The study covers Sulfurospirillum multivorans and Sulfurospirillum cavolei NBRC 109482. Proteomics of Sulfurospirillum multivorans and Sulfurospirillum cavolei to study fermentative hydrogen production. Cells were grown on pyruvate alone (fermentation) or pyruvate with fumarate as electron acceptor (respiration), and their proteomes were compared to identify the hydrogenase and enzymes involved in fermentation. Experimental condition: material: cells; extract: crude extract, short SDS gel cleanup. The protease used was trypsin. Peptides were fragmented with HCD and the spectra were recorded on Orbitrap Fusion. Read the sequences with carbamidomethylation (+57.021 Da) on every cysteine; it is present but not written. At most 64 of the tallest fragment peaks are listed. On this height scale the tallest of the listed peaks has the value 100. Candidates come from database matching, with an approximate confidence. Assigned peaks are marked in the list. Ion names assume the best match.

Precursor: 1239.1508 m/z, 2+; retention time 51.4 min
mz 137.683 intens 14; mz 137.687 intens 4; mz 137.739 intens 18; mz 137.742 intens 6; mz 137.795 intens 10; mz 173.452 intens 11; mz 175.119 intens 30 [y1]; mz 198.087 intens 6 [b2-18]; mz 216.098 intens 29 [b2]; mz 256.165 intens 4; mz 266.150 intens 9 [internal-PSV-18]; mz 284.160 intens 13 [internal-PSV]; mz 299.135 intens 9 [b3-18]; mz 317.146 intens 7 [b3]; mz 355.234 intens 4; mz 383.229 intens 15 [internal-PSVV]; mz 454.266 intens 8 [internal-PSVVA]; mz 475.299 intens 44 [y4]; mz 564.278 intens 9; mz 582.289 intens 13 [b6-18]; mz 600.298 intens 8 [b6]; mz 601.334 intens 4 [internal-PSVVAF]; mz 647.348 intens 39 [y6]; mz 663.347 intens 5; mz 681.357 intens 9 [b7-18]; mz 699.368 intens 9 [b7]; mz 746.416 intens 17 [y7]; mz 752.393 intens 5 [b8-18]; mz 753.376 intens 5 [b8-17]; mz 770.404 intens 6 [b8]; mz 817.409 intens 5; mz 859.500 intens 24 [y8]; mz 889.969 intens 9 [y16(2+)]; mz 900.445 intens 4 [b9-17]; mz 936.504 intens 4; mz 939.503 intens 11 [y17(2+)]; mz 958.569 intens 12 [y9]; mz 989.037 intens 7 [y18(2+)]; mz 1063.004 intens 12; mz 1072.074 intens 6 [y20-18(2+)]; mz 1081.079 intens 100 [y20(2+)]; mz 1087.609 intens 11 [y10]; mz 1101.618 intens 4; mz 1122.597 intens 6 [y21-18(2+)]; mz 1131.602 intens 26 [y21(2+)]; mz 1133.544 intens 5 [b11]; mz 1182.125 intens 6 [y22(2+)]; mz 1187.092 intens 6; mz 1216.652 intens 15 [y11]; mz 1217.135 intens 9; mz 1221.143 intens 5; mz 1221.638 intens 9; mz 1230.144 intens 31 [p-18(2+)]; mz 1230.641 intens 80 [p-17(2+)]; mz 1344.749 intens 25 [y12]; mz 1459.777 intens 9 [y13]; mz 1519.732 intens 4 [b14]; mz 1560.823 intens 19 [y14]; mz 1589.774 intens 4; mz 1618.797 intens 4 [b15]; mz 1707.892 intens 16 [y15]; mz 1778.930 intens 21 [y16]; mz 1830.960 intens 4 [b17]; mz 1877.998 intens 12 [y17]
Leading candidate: NTTPSVVAFTDKEEVLVGDTAKR - 99%
Error: +2.5 ppm
Cleavages seen: 18 of 22
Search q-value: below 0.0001
Protein match: Chaperone protein DnaK (dnaK, A0AA86AMD5)
Precursor neutral mass: 2476.287 Da